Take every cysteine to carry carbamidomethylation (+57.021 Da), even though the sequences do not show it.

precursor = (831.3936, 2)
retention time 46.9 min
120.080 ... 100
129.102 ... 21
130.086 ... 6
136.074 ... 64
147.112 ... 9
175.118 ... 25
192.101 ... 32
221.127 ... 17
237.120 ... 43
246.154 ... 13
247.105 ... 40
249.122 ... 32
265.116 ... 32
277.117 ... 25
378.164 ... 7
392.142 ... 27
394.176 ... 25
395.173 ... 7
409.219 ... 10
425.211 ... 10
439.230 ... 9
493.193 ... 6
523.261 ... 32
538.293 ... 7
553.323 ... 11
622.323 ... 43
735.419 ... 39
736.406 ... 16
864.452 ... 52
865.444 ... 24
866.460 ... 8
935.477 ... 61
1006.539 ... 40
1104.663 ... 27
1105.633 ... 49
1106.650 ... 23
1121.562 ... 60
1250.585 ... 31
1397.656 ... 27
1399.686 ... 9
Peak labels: 120.080 [immonium F]; 136.074 [immonium Y]; 175.118 [y1]; 221.127 [int. TF-CO]; 237.120 [a2]; 246.154 [y2]; 247.105 [b2-H2O]; 249.122 [int. TF]; 265.116 [b2]; 277.117 [int. FE]; 378.164 [int. TFE]; 392.142 [int. FED]; 394.176 [b3-H2O]; 409.219 [y3]; 493.193 [int. TFED]; 523.261 [y4]; 622.323 [y5]; 735.419 [y6]; 864.452 [y7]; 935.477 [y8]; 1006.539 [y9]; 1121.562 [y10]; 1250.585 [y11]; 1397.656 [y12]
Peptide candidates:
1. YTFEDAAEIVNYAR (0.99)
PTMs: none
Calculated monoisotopic mass: 1660.7733 Da
Precursor error: -0.4 ppm
Share of listed intensity explained: 76%
Cleavages seen: 12 of 13
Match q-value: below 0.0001
Measured neutral mass: 1660.773 Da

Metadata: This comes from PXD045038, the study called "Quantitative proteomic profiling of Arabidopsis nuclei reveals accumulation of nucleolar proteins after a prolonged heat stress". The sample was obtained from Arabidopsis thaliana. The sample: strain: Col-0; material: seedling nuclei; time: 15-day-old seedlings; medium: MS medium with 1% sucrose; extract: nuclear protein extract. Proteolysis was carried out with trypsin. Measured on Q Exactive Plus.